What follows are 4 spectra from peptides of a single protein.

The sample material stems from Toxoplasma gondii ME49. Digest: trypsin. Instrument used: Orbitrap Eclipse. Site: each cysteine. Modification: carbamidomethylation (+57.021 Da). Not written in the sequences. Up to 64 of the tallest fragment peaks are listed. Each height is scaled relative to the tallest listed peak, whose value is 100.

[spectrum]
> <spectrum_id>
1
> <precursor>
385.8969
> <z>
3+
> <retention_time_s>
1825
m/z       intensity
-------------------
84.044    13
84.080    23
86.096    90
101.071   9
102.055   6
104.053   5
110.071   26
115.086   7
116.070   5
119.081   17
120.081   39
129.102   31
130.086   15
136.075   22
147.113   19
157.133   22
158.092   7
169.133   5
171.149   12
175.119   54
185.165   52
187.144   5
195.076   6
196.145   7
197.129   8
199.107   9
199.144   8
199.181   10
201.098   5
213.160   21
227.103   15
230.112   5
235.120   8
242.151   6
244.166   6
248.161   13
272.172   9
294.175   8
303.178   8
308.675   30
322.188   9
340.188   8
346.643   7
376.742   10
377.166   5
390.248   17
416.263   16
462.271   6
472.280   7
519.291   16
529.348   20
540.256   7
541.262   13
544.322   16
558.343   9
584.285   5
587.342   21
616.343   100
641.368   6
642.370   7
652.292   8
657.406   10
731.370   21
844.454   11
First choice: IVVLDPESKR
ID confidence: 0.99
Assigned peaks:
- imm E-H2O, 84.044
- imm K-NH3, 84.080
- imm L/I, 86.096
- imm E, 102.055
- y(1)-NH3, 158.092
- internal VV-CO, 171.149
- y(1), 175.119
- a(2), 185.165
- internal PE-CO, 199.107
- internal VV, 199.144
- b(2), 213.160
- internal PE, 227.103
- y(5) 2+, 308.675
- y(3), 390.248
- y(4), 519.291
- y(5), 616.343
- y(6), 731.370
- y(7), 844.454

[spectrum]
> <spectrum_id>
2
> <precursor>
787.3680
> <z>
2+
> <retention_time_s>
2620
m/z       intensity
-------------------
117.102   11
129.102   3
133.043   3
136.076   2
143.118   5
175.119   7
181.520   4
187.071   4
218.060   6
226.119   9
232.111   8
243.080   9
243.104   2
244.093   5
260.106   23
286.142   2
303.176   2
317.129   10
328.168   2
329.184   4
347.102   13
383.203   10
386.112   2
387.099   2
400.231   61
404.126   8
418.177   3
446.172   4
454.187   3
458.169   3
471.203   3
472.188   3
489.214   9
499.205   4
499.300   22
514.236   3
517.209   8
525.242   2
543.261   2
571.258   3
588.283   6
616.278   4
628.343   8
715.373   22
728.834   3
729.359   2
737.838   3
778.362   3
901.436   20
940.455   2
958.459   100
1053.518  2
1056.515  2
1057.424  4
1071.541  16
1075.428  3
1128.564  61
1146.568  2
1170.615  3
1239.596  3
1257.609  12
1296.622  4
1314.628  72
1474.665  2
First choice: VCGEGLGDASEVPGAR
ID confidence: 0.99
Assigned peaks:
- imm C(cam), 133.043
- y(1), 175.119
- internal GE, 187.071
- internal CG, 218.060
- internal PGA, 226.119
- a(2), 232.111
- internal GEG, 244.093
- b(2), 260.106
- internal LGD, 286.142
- y(3), 303.176
- b(3), 317.129
- internal CGE, 347.102
- y(4)-NH3, 383.203
- y(4), 400.231
- internal CGEG, 404.126
- a(4), 418.177
- b(4), 446.172
- y(5), 499.300
- a(6), 588.283
- b(6), 616.278
- y(6), 628.343
- y(7), 715.373
- y(15)-H2O 2+, 728.834
- y(15) 2+, 737.838
- prec-H2O 2+, 778.362
- y(9), 901.436
- y(10)-H2O, 940.455
- y(10), 958.459
- b(11)-H2O, 1057.424
- y(11), 1071.541
- b(11), 1075.428
- y(12), 1128.564
- y(13)-H2O, 1239.596
- y(13), 1257.609
- y(14)-H2O, 1296.622
- y(14), 1314.628
- y(15), 1474.665

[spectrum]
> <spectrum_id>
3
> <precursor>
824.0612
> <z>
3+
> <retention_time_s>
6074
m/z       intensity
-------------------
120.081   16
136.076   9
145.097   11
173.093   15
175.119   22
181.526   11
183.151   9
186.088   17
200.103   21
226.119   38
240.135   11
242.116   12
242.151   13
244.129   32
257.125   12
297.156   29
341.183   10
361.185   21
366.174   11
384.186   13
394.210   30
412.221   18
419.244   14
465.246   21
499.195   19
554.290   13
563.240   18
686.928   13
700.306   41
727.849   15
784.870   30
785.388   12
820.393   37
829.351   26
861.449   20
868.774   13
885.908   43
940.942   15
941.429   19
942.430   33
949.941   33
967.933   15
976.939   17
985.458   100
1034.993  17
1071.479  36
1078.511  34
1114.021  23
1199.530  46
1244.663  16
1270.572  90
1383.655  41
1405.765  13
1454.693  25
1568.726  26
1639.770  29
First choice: AATASVAQMANALAQELEHSDADR
ID confidence: 0.99
Assigned peaks:
- internal AT-CO, 145.097
- internal AT, 173.093
- y(1), 175.119
- internal AN, 186.088
- internal AQ, 200.103
- b(3)-H2O, 226.119
- b(3), 244.129
- internal ANA, 257.125
- b(4)-H2O, 297.156
- y(3), 361.185
- b(5)-H2O, 384.186
- b(7)-H2O, 554.290
- y(5), 563.240
- y(6), 700.306
- y(13) 2+, 727.849
- y(14) 2+, 784.870
- y(15) 2+, 820.393
- y(7), 829.351
- y(16) 2+, 885.908
- y(17)-H2O 2+, 940.942
- y(17)-NH3 2+, 941.429
- y(8), 942.430
- y(17) 2+, 949.941
- y(18)-NH3 2+, 976.939
- y(18) 2+, 985.458
- y(19) 2+, 1034.993
- y(9), 1071.479
- y(20) 2+, 1078.511
- y(21) 2+, 1114.021
- y(10), 1199.530
- y(11), 1270.572
- y(12), 1383.655
- y(13), 1454.693
- y(14), 1568.726
- y(15), 1639.770

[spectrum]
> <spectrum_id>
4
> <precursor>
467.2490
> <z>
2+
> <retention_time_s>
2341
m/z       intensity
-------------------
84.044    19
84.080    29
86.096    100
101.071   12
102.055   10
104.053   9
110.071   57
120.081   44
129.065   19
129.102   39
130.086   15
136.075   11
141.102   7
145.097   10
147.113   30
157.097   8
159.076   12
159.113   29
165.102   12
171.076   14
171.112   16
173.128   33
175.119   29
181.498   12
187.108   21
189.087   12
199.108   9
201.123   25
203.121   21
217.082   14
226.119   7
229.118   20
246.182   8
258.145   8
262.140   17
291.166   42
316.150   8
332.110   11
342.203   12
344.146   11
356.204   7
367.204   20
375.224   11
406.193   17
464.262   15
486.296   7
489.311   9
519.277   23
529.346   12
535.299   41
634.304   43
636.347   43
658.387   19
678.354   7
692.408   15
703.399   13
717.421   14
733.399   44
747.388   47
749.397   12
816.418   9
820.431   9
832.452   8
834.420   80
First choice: VSLDLDGSK
ID confidence: 0.99
Assigned peaks:
- imm K-NH3, 84.080
- imm L/I, 86.096
- y(1)-H2O, 129.102
- y(1)-NH3, 130.086
- y(1), 147.113
- a(2), 159.113
- b(2), 187.108
- y(3), 291.166
- internal SLD, 316.150
- internal LDL, 342.203
- internal DLD, 344.146
- y(4), 406.193
- y(5), 519.277
- y(6), 634.304
- y(7), 747.388
- y(8), 834.420

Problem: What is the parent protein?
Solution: Pre-rRNA processing protein (TGME49_225125, S8GF05).